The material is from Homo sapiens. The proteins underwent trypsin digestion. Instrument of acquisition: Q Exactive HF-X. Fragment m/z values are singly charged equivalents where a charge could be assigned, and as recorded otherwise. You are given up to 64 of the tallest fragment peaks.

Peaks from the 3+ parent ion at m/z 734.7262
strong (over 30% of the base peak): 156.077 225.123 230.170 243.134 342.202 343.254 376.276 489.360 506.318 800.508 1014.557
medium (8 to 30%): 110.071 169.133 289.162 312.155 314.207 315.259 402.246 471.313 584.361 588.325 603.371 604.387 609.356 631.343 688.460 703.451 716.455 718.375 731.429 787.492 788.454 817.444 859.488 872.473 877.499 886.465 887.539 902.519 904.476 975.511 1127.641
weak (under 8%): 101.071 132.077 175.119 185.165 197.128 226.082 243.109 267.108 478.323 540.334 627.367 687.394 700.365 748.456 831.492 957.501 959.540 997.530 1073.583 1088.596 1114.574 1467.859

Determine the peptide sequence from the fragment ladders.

A precursor at m/z 734.7262 with charge 3+ means a neutral mass of 2201.157 Da.

y ions: C-terminus first, starting mass water plus a proton (19.018):
y1 175.119: +156.101 = R
y? 289.162: +114.043 = possibly N, or G + G
y? 402.246: +113.084 = L/I
y? 588.325: +186.079 = W
y? 687.394: +99.069 = V
y? 872.473: +185.079 = a gap, perhaps A + N, or G + Q
y? 1114.574: +242.101 = a gap, perhaps N + Q
Gap from the last y ion to MH+: 1087.59 = a stretch that the mass alone does not identify

b ladder (N-terminus first), start = proton (1.007):
b1 343.254: +342.247 = L/I with the terminal +229.16
b2 471.313: +128.059 = Q
b3 631.343: +160.030 = C(+57.02)
b4 718.375: +87.032 = S
b5 817.444: +99.069 = V
b6 904.476: +87.032 = S
b7 975.511: +71.035 = A
b8 1088.596: +113.085 = L/I

These singly charged ions give only part of the sequence: [+229.1629]-LQC[+57.0215]SVSAL[gap 242.101][gap 185.079]VWL[gap 114.043]R. Leu and Ile weigh the same, so both are written L.

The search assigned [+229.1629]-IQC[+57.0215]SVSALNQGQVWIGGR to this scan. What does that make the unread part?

242.101 = NQ (calculated 242.102)
185.079 = GQ (calculated 185.080)
114.043 = GG (calculated 114.043)
Total: 2201.158 Da calculated, 2201.157 Da from the precursor.

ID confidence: 0.99
Peak identities:
y1 175.119
y3 289.162
y4 402.246
y5 588.325
y6 687.394
y8 872.473
y10 1114.574
b1 343.254
b2 471.313
b3 631.343
b4 718.375
b5 817.444
b6 904.476
b7 975.511
b8 1088.596
b4-H2O 700.365
b6-H2O 886.465
b7-H2O 957.501
a1 315.259
imm(Q) 101.071
tag ion 230.170